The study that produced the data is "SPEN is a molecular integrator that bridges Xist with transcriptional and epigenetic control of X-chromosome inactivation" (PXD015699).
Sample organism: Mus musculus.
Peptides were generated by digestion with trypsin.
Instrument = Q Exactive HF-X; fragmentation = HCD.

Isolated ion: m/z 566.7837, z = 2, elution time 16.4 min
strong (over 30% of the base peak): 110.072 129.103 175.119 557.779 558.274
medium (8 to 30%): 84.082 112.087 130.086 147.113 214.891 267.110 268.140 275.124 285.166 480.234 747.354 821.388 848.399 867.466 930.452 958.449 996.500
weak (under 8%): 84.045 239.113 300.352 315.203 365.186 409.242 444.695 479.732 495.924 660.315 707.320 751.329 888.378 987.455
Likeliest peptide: QRTSGSGFHR
How sure: secure, 99%
Modified residues: none; Molecular formula: C46H73N19O15; Monoisotopic mass: 1131.5534 Da; Intensity explained: 65%; Cleavages seen: 5 of 9; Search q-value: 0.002; Source protein: Pre-mRNA-splicing regulator WTAP (Wtap, Q9ER69); Residues: 285-294; Taxon: Mus musculus; Neutral mass: 1131.553 Da; Stretches of unproven order: Q1-R2, G5-F8
Annotated peaks:
- 84.045: imm(Q-NH3)
- 110.072: imm(H)
- 112.087: imm(R-NH3)
- 175.119: y1
- 268.140: b2-NH3
- 285.166: b2
- 479.732: b9++
- 557.779: prec-H2O++
- 558.274: prec-NH3++
- 660.315: y6
- 747.354: y7
- 821.388: b8
- 848.399: y8
- 930.452: a9
- 958.449: b9
Probable co-eluting peptide: HESQKDYVK (2+, m/z 567.28): y1 147.113, b2 267.110, y3 409.242, b7 888.378, b8 987.455, y8 996.500